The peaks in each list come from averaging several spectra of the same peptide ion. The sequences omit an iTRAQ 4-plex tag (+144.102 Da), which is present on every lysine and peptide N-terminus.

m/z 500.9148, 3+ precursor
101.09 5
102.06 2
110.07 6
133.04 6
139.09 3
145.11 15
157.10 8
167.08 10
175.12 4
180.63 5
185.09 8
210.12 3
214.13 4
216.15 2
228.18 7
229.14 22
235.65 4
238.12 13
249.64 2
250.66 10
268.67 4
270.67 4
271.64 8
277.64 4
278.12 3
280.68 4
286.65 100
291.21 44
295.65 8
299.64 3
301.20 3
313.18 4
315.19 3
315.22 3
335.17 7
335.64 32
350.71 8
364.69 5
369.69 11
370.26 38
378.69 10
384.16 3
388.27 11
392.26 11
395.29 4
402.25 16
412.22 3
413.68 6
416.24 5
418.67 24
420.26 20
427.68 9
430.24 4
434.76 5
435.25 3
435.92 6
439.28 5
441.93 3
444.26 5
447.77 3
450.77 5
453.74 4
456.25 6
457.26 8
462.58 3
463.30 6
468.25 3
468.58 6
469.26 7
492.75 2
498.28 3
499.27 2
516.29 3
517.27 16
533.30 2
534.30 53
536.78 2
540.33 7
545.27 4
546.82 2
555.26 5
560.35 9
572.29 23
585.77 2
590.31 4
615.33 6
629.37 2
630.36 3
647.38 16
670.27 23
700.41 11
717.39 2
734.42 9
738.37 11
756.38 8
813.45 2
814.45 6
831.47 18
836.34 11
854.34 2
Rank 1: RSS[Phospho]DPSLNEK, probability 95%
Molecular formula: C53[13C]6H102N17[15N]2O24P | Cleavages seen: 7 of 9 | From protein: Phosphatidylinositol-3,5-bisphosphate 3-phosphatase MTMR3 (Mtmr3, Q8K296) | Location: 631-640 | Organism: Mus musculus | Order taken from the database: R1-S3
Ion assignments: 291.21 is y1; 420.26 is y2; 534.30 is y3; 647.38 is y4; 734.42 is y5; 831.47 is y6; 416.24 is y6++; 278.12 is b3++; 670.27 is b4; 335.64 is b4++; 384.16 is b5++; 854.34 is b6; 427.68 is b6++; 402.25 is y2-H2O; 516.29 is y3-H2O; 517.27 is y3-NH3; 629.37 is y4-H2O; 630.36 is y4-NH3; 315.19 is y4-H2O++; 717.39 is y5-NH3; 813.45 is y6-H2O; 814.45 is y6-NH3; 457.26 is b3-H3PO4; 229.14 is b3-H3PO4++; 572.29 is b4-H3PO4; 286.65 is b4-H3PO4++; 335.17 is b5-H3PO4++; 756.38 is b6-H3PO4; 836.34 is b6-H2O; 378.69 is b6-H3PO4++; 418.67 is b6-H2O++; 468.25 is precursor-H3PO4+++; 157.10 is PS-CO internal; 167.08 is PS-H2O internal; 185.09 is PS internal; 412.22 is PSLN internal; 102.06 is imm(E); 145.11 is cleaved tag

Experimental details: Sample organism: Mus musculus. Fragmentation method: HCD.